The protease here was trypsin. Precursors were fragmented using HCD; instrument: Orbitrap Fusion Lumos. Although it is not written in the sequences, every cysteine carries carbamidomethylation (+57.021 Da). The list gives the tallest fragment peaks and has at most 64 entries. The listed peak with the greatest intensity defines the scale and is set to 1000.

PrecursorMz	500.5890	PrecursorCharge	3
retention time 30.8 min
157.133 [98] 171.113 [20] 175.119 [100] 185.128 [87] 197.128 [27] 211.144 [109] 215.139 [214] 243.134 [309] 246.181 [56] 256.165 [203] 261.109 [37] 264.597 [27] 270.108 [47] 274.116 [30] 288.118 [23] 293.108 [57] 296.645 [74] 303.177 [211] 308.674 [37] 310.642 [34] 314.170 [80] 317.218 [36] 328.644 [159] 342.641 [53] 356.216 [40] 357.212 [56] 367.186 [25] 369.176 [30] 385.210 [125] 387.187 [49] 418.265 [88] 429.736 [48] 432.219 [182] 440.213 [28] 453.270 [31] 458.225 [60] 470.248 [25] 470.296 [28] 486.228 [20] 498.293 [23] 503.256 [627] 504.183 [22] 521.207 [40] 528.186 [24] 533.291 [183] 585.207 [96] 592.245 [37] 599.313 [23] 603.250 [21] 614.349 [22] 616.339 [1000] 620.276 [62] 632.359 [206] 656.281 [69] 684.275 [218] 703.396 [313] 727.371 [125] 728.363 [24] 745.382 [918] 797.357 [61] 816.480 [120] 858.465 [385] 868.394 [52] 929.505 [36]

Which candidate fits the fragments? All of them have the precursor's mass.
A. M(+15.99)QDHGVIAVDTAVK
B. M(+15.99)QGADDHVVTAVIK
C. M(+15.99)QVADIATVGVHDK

Selected: A, M(+15.99)QDHGVIAVDTAVK. Match counts for b and y ions: 15 for A, 0 for B and 0 for C.

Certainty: 98%
Annotation: 703.396 y7 | 684.275 b6 | 632.359 y6 | 533.291 y5 | 816.480 y8 | 585.207 b5 | 418.265 y4 | 656.281 a6 | 620.276 b6-CH4SO | 797.357 b7 | 293.108 b5²⁺ | 246.181 y2 | 342.641 b6²⁺ | 868.394 b8 | 387.187 int. AVDT | 270.108 int. DTA-H2O | 521.207 b5-CH4SO | 317.218 y3 | 264.597 b4²⁺ | 528.186 b4 | 288.118 int. DTA | 614.349 y6-H2O